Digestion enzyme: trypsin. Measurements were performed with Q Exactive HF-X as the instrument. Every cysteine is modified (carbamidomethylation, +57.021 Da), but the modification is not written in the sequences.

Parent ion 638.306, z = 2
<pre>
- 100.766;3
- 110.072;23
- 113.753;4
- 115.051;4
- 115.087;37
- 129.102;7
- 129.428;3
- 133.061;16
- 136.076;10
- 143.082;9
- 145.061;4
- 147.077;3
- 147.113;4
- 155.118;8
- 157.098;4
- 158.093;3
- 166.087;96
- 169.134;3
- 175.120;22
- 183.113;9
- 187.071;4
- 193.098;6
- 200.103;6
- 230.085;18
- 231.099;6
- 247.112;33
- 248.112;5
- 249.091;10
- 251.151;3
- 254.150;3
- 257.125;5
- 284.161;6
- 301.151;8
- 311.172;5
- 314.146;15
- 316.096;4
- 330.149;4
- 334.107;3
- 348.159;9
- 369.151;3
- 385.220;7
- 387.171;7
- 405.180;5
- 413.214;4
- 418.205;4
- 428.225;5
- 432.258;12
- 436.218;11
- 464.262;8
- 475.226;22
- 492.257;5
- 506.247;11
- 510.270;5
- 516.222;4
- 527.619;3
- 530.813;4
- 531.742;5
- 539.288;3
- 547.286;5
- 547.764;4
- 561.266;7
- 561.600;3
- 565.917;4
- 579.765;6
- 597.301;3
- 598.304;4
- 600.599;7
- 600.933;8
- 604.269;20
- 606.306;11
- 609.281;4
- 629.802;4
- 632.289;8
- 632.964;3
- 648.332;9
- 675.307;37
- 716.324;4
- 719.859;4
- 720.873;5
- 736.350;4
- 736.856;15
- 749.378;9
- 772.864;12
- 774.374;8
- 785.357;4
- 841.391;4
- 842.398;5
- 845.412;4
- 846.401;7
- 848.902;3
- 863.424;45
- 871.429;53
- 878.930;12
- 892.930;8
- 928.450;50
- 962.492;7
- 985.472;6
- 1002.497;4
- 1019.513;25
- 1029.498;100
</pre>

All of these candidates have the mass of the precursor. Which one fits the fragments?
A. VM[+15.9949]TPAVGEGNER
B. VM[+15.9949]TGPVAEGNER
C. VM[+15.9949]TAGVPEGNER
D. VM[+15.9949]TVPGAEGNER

Answer: B

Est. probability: 99%
Annotation:
mz,ion
158.093,y1-NH3
175.120,y1
183.113,b2-CH4SO
247.112,b2
254.150,internal GPV
284.161,b3-CH4SO
330.149,b3-H2O
348.159,b3
387.171,b4-H2O
405.180,b4
418.205,y3
436.218,y8++
475.226,y4
506.247,y10-H2O++
579.765,y11-H2O++
604.269,y5
606.306,precursor-CH4SO++
675.307,y6
774.374,y7
871.429,y8
928.450,y9
1029.498,y10